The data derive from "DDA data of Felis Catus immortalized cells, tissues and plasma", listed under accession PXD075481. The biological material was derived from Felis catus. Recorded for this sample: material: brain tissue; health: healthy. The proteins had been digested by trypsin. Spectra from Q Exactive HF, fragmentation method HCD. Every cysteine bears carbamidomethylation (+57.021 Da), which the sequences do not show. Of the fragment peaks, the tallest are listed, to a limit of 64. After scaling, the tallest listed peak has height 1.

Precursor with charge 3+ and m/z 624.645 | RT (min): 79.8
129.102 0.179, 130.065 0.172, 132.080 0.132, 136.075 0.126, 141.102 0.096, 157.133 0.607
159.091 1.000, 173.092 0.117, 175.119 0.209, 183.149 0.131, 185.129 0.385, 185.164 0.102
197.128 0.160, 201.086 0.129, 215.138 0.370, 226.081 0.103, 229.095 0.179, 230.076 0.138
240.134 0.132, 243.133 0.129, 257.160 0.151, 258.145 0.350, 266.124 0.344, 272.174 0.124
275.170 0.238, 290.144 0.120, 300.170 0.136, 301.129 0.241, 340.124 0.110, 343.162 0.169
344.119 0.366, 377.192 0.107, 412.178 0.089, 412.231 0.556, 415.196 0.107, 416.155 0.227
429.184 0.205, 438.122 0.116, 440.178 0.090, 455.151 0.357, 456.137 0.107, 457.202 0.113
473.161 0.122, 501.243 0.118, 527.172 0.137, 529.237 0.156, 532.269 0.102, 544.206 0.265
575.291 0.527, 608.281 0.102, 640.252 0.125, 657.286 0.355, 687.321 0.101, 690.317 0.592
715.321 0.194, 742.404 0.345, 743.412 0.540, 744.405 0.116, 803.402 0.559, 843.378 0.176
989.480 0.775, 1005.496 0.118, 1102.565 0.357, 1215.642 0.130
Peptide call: IAENNDLLWLDYHQK
Conf.: very high
Explained intensity: 66% | Bonds covered: 9 of 14 | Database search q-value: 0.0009 | Source protein: Bridging integrator 1 (BIN1, A0ABI7YY02) | Location: 103-117 | Species: Felis catus | Neutral mass: 1870.913 Da
Fragment matches: y1-H2O (129.102) | imm(Y) (136.075) | a2 (157.133) | imm(W) (159.091) | int. AE-CO (173.092) | b2 (185.129) | int. AE (201.086) | int. NN (229.095) | int. ND (230.076) | y2-H2O (257.160) | y2-NH3 (258.145) | int. HQ (266.124) | int. LW-CO (272.174) | y2 (275.170) | int. LW (300.170) | int. YH (301.129) | int. NDL (343.162) | int. NND (344.119) | y3 (412.231) | int. WLD (415.196) | int. DYH (416.155) | int. YHQ (429.184) | int. NNDL (457.202) | int. ENND (473.161) | int. LDYH (529.237) | y4 (575.291) | b6-NH3 (640.252) | b6 (657.286) | y5 (690.317) | y6 (803.402) | y7 (989.480) | y8 (1102.565) | y9 (1215.642)